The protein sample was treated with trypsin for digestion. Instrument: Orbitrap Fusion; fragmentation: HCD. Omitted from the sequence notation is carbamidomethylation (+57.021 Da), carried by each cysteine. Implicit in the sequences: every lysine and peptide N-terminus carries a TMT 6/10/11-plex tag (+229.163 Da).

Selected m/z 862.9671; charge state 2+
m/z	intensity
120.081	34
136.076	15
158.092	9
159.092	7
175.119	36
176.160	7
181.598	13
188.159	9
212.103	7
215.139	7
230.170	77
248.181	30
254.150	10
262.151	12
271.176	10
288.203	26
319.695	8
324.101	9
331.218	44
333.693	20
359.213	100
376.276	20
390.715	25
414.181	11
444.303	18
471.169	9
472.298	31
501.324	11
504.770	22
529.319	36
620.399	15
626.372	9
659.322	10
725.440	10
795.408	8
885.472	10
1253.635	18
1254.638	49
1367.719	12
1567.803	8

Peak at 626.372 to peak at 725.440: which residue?
That is a gap of 99.068, so it matches valine (V) (residue mass 99.068).

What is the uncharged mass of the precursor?
Neutral mass: 1723.920 Da; formula: (m/z − 1.00728) × 2.

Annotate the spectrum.
imm F (120.081) | imm Y (136.076) | y1-NH3 (158.092) | y1 (175.119) | intact tag (230.170) | internal PGV (254.150) | y2-NH3 (271.176) | y2 (288.203) | internal CY (324.101) | a1 (331.218) | b1 (359.213) | internal PGVC (414.181) | a2 (444.303) | internal CYF (471.169) | b2 (472.298) | b4 (626.372) | b5 (725.440) | b6 (885.472) | y10 (1253.635)

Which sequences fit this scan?
1) EIPGVCYFLELR (secure, 98%)